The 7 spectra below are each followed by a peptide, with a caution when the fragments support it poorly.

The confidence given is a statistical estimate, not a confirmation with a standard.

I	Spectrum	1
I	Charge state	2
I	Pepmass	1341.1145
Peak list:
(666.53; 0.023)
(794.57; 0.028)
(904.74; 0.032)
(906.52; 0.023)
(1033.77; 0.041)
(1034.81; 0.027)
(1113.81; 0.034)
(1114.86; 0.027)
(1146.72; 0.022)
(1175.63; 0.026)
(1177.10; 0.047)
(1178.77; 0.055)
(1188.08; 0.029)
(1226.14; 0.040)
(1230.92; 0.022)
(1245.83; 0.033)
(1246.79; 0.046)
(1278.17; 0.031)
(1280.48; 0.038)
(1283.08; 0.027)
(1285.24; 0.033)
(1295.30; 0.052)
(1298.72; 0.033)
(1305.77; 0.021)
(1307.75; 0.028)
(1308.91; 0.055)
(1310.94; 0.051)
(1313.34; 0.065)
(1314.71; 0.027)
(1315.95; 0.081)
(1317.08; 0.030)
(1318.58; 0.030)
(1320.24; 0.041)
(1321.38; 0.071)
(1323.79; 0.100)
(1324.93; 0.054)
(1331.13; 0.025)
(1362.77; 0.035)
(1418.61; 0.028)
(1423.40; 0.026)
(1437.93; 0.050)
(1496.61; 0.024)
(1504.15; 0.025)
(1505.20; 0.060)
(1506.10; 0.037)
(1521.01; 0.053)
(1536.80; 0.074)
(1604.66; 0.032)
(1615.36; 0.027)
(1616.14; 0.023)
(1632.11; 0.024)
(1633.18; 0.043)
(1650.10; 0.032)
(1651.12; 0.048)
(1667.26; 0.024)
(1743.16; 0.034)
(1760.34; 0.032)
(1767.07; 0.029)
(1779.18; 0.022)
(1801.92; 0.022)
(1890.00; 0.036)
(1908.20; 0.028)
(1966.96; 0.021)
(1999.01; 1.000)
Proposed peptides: {"[Acetyl]-ATDHAQQQQQEEVIEEEEVSSPK": "90%"}
Formula: C110H173N31O47
Cleavages seen: 2 of 22
Peak annotations:
- y10, 1146.72
- b11, 1307.75
- y17-NH3, 1999.01
- b12-H2O, 1418.61

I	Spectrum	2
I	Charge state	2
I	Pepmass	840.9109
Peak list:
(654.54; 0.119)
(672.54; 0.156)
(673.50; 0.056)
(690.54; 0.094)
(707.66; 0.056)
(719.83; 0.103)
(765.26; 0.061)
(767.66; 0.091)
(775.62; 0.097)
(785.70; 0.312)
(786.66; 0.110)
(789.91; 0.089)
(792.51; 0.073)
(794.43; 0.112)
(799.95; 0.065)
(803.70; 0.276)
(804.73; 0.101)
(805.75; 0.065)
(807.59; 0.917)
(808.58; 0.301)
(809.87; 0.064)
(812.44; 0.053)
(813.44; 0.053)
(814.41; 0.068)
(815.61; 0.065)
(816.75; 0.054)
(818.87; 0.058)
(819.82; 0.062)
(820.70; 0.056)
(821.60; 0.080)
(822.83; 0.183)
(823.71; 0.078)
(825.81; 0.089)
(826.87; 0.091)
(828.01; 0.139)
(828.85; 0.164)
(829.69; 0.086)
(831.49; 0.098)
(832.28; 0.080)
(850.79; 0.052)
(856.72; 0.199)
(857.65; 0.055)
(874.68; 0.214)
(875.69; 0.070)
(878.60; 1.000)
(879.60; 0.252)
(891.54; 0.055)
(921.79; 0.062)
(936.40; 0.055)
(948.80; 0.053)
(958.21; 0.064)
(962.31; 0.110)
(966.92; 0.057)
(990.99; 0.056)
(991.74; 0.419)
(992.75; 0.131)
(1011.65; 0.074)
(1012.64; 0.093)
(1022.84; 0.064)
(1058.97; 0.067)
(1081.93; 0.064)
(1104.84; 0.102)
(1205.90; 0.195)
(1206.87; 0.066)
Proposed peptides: {"SMSAVTLLAPDDDAFK": "90%"}
Formula: C73H117N17O26S
Cleavages seen: 5 of 15
Peak annotations:
- y7, 807.59
- y8, 878.60
- y9, 991.74
- y10, 1104.84
- y11, 1205.90
- b7, 690.54
- b8, 803.70
- b9, 874.68
- b7-H2O, 672.54
- b8-H2O, 785.70
- b9-H2O, 856.72
- a8, 775.62
- b7-H2O iso1, 673.50
- b8-H2O iso1, 786.66
- b8 iso1, 804.73
- y7 iso1, 808.58
- b9-H2O iso1, 857.65
- b9 iso1, 875.69
- y8 iso1, 879.60
- y9 iso1, 992.75
- y11 iso1, 1206.87

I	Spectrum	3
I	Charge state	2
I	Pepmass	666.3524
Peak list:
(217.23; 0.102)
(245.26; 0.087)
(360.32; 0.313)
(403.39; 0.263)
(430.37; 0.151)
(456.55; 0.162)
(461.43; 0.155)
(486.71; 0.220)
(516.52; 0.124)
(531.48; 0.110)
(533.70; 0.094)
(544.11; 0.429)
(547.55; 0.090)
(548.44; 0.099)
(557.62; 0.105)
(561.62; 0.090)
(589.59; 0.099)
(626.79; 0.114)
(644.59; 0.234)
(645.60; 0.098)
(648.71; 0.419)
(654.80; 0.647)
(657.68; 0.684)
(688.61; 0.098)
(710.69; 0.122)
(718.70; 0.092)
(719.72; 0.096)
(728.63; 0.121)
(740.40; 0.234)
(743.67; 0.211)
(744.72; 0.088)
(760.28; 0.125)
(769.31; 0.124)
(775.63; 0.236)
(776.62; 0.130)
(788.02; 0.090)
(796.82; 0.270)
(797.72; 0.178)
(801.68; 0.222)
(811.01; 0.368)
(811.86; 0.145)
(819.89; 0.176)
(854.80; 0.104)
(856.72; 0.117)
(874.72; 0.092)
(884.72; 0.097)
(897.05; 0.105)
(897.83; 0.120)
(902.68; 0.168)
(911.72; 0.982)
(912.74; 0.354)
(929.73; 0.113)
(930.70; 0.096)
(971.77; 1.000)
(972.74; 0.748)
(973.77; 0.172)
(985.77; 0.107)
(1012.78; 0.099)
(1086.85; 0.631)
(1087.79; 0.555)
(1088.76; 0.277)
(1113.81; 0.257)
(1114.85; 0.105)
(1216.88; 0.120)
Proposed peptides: {"FATTPPLSSWKP": "99%"}
Formula: C64H94N14O17
Cleavages seen: 6 of 11
Peak annotations:
- y3, 430.37
- y8, 911.72
- y8++, 456.55
- y9, 1012.78
- y10, 1113.81
- y10++, 557.62
- b7, 728.63
- b9, 902.68
- b11, 1216.88
- b4-H2O, 403.39
- b7-H2O, 710.69
- b9-H2O, 884.72
- p-H2O++, 657.68
- y8 iso1, 912.74
- y10 iso1, 1114.85

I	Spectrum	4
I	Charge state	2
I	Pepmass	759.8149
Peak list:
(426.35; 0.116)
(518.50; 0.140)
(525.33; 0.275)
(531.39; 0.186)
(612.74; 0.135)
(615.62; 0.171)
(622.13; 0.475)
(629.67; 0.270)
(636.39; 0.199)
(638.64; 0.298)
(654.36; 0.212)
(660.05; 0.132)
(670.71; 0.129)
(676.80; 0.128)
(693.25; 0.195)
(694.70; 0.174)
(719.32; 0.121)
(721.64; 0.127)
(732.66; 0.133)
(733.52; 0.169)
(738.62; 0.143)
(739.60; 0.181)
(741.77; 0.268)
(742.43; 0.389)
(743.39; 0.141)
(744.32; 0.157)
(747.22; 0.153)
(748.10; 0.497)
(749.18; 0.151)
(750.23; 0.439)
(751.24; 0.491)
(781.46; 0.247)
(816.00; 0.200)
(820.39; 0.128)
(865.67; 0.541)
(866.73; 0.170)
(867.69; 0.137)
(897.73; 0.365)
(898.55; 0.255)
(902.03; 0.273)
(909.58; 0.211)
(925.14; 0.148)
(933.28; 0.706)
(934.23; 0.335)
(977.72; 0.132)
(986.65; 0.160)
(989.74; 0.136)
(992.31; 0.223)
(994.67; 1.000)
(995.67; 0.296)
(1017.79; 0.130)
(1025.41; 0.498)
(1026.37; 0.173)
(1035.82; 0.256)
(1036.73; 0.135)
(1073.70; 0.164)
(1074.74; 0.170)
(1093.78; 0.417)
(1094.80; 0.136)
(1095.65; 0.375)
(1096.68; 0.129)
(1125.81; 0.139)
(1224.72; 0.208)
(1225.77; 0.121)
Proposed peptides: {"FFEWQEENM[Oxidation]DK": "90%"}
Formula: C68H91N15O23S
Cleavages seen: 4 of 10
Peak annotations:
- y6, 781.46
- y7, 909.58
- y8, 1095.65
- y9, 1224.72
- b5, 738.62
- p-H2O++, 751.24
- y8 iso1, 1096.68
- y9 iso1, 1225.77

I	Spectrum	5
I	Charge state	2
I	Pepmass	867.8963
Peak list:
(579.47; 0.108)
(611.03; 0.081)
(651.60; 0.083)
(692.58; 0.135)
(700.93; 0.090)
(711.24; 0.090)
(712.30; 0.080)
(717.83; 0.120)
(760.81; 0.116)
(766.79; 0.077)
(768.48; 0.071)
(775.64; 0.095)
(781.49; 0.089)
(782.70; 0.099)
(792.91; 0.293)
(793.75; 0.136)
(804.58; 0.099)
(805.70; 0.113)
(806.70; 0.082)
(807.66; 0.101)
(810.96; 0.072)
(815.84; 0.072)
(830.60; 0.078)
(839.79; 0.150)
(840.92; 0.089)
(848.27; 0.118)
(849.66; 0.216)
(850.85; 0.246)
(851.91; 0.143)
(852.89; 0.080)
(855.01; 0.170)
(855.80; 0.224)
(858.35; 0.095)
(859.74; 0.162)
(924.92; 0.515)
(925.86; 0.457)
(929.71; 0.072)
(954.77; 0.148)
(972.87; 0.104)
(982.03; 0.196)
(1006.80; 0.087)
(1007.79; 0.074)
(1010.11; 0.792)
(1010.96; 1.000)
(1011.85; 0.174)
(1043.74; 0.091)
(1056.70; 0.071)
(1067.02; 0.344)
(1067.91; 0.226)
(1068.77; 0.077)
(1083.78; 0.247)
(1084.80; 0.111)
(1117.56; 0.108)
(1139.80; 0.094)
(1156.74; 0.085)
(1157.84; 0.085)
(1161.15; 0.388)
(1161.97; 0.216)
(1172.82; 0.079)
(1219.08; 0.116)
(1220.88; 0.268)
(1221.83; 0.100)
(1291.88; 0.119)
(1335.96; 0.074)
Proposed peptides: {"NAEEAHEDFIAWFR": "90%"}
Formula: C79H107N21O24
Cleavages seen: 9 of 13
Peak annotations:
- y4, 579.47
- y5, 692.58
- y6, 839.79
- y7, 954.77
- y8, 1083.78
- y9, 1220.88
- y9++, 611.03
- y10, 1291.88
- y11++, 711.24
- y12++, 775.64
- b7, 781.49
- b9, 1043.74
- b10, 1156.74
- y12-H2O++, 766.79
- y6 iso1, 840.92
- y8 iso1, 1084.80
- y9 iso1, 1221.83

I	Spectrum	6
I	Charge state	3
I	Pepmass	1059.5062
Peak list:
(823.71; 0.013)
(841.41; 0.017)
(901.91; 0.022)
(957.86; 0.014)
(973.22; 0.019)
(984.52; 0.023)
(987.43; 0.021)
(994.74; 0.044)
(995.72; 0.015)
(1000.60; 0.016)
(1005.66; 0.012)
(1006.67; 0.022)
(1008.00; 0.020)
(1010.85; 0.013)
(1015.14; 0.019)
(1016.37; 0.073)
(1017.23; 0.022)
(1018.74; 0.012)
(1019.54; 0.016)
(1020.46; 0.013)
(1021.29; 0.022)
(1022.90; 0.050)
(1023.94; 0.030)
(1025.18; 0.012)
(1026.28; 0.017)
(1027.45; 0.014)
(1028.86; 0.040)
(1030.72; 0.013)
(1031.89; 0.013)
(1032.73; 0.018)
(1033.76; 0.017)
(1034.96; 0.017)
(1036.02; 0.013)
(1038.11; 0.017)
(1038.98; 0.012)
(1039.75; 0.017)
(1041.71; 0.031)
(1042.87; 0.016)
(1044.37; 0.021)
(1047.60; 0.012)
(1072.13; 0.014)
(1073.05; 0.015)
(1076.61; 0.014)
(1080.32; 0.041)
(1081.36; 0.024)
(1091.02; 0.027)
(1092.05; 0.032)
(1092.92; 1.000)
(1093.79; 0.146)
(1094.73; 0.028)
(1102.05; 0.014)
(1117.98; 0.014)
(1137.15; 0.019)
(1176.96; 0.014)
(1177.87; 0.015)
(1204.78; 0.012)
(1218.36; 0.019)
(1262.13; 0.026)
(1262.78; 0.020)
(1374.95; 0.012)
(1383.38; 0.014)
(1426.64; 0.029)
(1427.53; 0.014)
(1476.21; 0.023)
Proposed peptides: {"LIVSNQSYLGENGRPLQAVNEM[Oxidation]DDVDFH": "60%"}
Peak annotations:
- y19++, 1080.32

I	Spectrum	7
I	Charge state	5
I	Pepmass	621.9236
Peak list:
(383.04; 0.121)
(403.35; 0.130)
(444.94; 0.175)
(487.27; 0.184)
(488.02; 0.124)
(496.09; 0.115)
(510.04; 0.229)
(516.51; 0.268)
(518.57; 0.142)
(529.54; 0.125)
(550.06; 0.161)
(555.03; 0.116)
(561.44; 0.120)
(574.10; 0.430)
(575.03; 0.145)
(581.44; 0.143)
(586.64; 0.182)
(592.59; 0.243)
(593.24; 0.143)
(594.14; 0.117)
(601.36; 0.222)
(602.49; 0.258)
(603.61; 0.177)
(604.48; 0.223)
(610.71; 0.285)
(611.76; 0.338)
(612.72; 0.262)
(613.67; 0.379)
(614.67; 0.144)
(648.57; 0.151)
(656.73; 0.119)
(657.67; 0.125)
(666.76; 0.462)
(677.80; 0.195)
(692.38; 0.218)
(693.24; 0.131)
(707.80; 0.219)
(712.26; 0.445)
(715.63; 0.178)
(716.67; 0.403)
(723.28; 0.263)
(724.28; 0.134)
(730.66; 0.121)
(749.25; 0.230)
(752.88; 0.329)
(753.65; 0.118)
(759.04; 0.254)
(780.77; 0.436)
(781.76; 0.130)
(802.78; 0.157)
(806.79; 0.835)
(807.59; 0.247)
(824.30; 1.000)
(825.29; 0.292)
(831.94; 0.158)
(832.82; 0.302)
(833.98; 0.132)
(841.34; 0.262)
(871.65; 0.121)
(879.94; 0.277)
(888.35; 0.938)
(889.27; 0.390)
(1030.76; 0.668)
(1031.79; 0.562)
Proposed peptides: {"IMIHQPLGGAQGQQSDIEIQANEILHHK": "90%"}
Formula: C134H217N41O42S
Cleavages seen: 3 of 27
Peak annotations:
- y14++, 824.30
- b10++, 510.04
- b11++, 574.10
- b14++, 730.66
- b13++ or y11++, 666.76
- y15++ or b17++, 888.35

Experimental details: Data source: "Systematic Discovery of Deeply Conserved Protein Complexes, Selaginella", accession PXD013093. The sample comes from Selaginella moellendorffii. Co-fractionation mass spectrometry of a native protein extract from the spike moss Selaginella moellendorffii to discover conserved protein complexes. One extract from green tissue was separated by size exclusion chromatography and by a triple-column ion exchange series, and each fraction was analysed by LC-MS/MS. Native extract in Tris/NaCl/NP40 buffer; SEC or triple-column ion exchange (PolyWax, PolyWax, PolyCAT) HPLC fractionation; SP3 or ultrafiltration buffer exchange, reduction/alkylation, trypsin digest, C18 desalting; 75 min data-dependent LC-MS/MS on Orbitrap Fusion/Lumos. Enzymatic digestion was performed using trypsin. MS used: Orbitrap Fusion Lumos. MS2 resolution: low (0.5 m/z tolerance).